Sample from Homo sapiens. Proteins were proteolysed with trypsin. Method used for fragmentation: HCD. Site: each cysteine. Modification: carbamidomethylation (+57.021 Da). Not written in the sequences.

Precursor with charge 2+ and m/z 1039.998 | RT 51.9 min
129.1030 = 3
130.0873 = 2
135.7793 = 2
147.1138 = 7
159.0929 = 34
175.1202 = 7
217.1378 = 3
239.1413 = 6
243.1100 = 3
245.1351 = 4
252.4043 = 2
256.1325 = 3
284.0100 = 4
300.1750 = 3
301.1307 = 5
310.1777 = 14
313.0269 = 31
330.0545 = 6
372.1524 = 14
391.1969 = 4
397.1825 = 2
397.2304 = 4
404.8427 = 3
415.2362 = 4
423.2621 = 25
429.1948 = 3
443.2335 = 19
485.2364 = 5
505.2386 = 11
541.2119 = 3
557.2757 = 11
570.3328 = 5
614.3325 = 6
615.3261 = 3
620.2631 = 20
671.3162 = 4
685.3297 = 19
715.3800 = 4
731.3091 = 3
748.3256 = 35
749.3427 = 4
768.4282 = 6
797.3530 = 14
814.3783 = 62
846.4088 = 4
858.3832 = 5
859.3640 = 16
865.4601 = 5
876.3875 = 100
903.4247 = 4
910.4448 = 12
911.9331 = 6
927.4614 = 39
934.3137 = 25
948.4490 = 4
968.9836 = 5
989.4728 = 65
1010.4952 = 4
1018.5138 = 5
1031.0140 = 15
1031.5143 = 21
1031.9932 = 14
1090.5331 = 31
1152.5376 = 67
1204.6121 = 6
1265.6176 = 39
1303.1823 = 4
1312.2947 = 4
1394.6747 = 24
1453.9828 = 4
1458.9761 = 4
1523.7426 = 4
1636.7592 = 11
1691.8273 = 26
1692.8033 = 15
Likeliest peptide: (+42.01)-TLWNQELYIQQDNSER
ID confidence: 99%
Modified residues: acetylation on the N-terminus | Formula: C90H135N25O32 | Backbone bonds with an ion: 13 of 15 | Source protein: G-patch domain and KOW motifs-containing protein (GPKOW, Q92917) | Protein positions: 316-331 | Organism: Homo sapiens | Stretches of unproven order: T1-L2, S14-E15
Fragment annotation:
175.1202,y1+
391.1969,y3+
505.2386,y4+
620.2631,y5+
748.3256,y6+
876.3875,y7+
989.4728,y8+
1152.5376,y9+
1265.6176,y10+
1394.6747,y11+
1636.7592,y13+
911.9331,y14++
443.2335,b3+
557.2757,b4+
685.3297,b5+
814.3783,b6+
927.4614,b7+
1090.5331,b8+
731.3091,y6-NH3+
858.3832,y7-H2O+
859.3640,y7-NH3+
903.4247,y14-NH3++
239.1413,b2-H2O+
797.3530,b6-NH3+
910.4448,b7-NH3+
415.2362,a3+
243.1100,int. NQ
300.1750,int. LW
301.1307,int. WN
372.1524,int. NQE
485.2364,int. NQEL
159.0929,Imm-W